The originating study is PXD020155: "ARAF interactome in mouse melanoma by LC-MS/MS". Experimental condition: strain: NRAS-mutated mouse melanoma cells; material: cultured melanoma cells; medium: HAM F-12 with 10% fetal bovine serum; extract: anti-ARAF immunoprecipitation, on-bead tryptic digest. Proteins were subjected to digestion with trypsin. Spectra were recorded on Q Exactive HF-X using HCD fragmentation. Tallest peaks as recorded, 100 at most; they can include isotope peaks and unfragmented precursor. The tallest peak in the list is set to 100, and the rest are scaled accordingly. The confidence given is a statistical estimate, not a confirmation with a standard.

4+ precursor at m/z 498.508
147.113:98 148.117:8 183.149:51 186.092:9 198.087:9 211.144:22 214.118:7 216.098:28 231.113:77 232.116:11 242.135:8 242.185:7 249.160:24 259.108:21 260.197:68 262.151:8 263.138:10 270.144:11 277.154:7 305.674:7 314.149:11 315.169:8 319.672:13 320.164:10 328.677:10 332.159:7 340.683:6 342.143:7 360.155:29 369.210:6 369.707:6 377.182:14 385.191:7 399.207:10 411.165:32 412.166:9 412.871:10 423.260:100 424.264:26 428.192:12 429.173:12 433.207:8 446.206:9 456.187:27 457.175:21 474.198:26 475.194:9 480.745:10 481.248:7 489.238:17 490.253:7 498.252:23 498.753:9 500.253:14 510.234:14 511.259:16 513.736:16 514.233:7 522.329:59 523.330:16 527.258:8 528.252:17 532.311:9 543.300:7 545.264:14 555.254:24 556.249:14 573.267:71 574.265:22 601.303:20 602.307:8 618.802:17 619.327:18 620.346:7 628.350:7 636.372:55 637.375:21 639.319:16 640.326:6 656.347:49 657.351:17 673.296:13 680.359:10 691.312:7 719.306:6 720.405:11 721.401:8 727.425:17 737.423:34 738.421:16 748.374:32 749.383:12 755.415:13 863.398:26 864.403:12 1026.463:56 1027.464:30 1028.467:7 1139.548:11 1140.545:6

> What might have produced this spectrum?
QGRSVQVPIYDFTTHSR
ID confidence: confident

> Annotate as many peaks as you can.
1026.463 → y8+
656.347 → b6+
748.374 → y6+
1027.464 → y8+ isotope
863.398 → y7+
601.303 → y5+
727.425 → a7+
657.351 → b6+ isotope
618.802 → y10++
511.259 → b5-NH3+
639.319 → b6-NH3+
513.736 → y8++
500.253 → y4+
319.672 → b6-H2O++
755.415 → b7+
864.403 → y7+ isotope
749.383 → y6+ isotope
1139.548 → y9+
320.164 → b6-NH3++
399.207 → y3+
412.871 → y10+++
328.677 → b6++
602.307 → y5+ isotope
262.151 → y2+
1028.467 → y8+ 2nd isotope
628.350 → a6+
369.210 → b7-H2O++
1140.545 → y9+ isotope
640.326 → b6-NH3+ isotope
369.707 → b7-H2O++ isotope

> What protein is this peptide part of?
Uridine-cytidine kinase-like 1 (Uckl1, Q91YL3), residues 174 to 190.